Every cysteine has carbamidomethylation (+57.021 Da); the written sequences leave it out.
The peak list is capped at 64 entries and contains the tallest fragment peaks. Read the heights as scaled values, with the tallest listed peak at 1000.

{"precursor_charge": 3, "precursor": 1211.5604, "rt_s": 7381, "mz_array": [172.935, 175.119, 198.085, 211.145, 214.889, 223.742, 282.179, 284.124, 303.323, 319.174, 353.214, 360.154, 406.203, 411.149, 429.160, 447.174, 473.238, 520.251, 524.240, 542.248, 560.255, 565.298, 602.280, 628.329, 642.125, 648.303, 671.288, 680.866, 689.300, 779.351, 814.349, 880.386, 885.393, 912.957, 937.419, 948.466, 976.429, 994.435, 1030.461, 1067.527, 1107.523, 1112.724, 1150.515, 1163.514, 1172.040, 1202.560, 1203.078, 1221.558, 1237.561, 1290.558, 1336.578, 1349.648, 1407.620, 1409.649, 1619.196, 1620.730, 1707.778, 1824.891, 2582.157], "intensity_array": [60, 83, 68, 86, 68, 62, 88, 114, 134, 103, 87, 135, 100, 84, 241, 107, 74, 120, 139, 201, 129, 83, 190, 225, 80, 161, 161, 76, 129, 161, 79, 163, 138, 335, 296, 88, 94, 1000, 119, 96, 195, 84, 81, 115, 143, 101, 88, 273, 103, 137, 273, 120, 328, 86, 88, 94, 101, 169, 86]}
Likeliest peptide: EDTTIEPDFIEPDAPLAASGGVADNIGGTMQNSGSR
Conf.: very strong
Could also be: none found
Molecular formula: C151H238N42O60S
Calculated monoisotopic mass: 3631.6584 Da
Share of listed intensity explained: 65%
Bond coverage: 19 of 35
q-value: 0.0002
Peak identities:
ion	m/z
y1	175.12
int. PL	211.15
int. APL	282.18
int. PDA	284.12
y3	319.17
int. PDF	360.15
y4	406.20
b4-H2O	429.16
b4	447.17
int. PDFI	473.24
y5	520.25
b5-H2O	542.25
b5	560.26
int. PDAPLA	565.30
y12-H2O++	602.28
y6	648.30
b6-H2O	671.29
b6	689.30
y7	779.35
y8	880.39
y9	937.42
y10-H2O	976.43
y10	994.44
y11	1107.52
y25++	1172.04
y12	1221.56
b11	1290.56
y13	1336.58
y14	1407.62
y17	1620.73
y18	1707.78

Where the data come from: Digestion enzyme: trypsin. For these spectra the fragmentation method was HCD.